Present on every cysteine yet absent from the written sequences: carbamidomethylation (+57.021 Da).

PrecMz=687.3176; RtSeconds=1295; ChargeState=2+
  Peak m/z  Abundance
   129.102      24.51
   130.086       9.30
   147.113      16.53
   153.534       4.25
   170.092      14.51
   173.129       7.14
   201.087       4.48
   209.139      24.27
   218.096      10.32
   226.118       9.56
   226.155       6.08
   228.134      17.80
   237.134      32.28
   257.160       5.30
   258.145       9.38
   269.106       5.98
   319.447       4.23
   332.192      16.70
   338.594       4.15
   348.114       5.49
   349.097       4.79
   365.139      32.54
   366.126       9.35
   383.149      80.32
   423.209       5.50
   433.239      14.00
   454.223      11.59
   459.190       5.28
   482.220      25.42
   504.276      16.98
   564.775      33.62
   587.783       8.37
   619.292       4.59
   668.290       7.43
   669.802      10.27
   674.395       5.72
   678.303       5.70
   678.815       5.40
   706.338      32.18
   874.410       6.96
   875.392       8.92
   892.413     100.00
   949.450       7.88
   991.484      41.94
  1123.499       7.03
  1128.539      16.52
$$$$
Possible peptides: {"NMHVWSDATGQK": 0.99}
Modifications: none; Elemental formula: C58H88N18O19S; Precursor mass error: +0.9 ppm; Matched intensity: 81%; Backbone bonds with an ion: 8 of 11; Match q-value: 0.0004; From protein: Inner membrane lipoprotein DcrB (dcrB, P0AEE1); Neutral mass: 1372.621 Da; Peptide ends: one end was not made by the enzyme; Order not fixed by the main ion series: N1-M2, S6-D7, G10-Q11
Annotation: y8 (892.413), b3 (383.149), y9 (991.484), y10^2+ (564.775), b3-18 (365.139), internal HV (237.134), y7 (706.338), b4 (482.220), y1-18 (129.102), internal HV-28 (209.139), y5 (504.276), y3 (332.192), y1 (147.113), y10 (1128.539), y4 (433.239), a4 (454.223), a2 (218.096), y2-17 (258.145), b3-17 (366.126), y1-17 (130.086), y8-17 (875.392), b5 (668.290), y8-18 (874.410), internal MH (269.106), parent-18^2+ (678.303), y2-18 (257.160)

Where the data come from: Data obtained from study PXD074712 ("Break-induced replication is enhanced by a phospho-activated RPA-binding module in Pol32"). The study's record names Escherichia coli and Saccharomyces cerevisiae. Recorded for this sample: material: recombinant Trx-Pol32 RBM (aa 248-264) fusion protein expressed in E. coli; treatment: in vitro kinase reaction with TAP-tagged Rim11. enzyme=trypsin. Instrument = Orbitrap Exploris 480; fragmentation = HCD.